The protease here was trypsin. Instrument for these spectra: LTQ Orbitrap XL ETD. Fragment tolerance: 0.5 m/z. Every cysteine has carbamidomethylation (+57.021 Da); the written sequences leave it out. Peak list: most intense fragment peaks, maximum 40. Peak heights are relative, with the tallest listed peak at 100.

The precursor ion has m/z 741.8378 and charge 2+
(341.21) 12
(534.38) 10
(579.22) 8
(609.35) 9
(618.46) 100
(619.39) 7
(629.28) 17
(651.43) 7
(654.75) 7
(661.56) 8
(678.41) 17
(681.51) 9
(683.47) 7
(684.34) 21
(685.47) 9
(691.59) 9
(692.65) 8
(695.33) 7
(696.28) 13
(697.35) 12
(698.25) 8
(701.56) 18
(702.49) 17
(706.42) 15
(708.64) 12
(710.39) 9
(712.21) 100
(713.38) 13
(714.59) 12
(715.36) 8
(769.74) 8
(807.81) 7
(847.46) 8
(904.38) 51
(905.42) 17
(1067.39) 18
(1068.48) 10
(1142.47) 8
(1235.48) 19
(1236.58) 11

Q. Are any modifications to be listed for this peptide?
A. Modifications to report: none.

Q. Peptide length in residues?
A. 15 residues in total.

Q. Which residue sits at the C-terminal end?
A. The residue is lysine (K).

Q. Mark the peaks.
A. 341.21 y3+ +PPK, 684.34 y8+, 847.46 y9+ +Y, 904.38 y10+ +G, 1067.39 y11+ +Y, 534.38 y11++, 1235.48 y13+ +PA, 618.46 y13++, 579.22 b5+, 1142.47 b12+, 609.35 y13-H2O++ or y7-H2O+, 685.47 y8+ M+1, 905.42 y10+ M+1, 1068.48 y11+ M+1, 1236.58 y13+ M+1

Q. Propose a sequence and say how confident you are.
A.
1. CSPAYGYGAAGSPPK (prob. 0.99)

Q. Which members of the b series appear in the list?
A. b5 and b12.

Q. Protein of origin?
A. peptidylprolyl isomerase (TCDM_09867, V5AP12), residues 170 to 184.

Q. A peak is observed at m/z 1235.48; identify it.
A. m/z 1235.48 is identified as y13+, representing the last 13 residues (PAYGYGAAGSPPK), charge 1+.